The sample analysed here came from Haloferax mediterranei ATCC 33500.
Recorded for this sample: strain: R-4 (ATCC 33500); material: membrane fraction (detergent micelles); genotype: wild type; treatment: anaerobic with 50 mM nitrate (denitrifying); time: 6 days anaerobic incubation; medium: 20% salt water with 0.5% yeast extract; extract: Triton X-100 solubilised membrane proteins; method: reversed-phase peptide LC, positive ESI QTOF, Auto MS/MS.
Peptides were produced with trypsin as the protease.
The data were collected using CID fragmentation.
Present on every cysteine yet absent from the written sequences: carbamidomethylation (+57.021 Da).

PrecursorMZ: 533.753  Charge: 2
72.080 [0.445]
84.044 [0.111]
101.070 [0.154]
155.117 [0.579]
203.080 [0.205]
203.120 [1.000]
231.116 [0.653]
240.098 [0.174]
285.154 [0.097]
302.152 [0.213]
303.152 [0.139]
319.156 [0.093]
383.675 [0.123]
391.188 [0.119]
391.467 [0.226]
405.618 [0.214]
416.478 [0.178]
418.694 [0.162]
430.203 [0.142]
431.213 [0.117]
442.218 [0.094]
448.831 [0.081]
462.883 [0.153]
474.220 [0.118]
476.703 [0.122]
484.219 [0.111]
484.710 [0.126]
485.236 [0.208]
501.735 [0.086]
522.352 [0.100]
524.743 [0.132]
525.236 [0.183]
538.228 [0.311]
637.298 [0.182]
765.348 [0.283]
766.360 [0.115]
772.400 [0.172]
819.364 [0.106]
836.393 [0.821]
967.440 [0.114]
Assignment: VMAQVM[Oxidation]SER (confidence 0.99)
Modifications: oxidation on M6; Elemental formula: C42H75N13O15S2; Intensity explained: 59%; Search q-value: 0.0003; Neutral mass: 1065.491 Da; Order not shown by the fragments: S7-R9
Fragment annotation:
V immonium 72.080
E-H2O immonium 84.044
Q immonium 101.070
a2 203.120
b2 231.116
b3 302.152
y5²⁺ 319.156
y3 391.188
y7²⁺ 418.694
y8²⁺ 484.219
prec-H2O²⁺ 524.743
prec-NH3²⁺ 525.236
y4 538.228
y5 637.298
y6 765.348
y7-NH3 819.364
y7 836.393
y8 967.440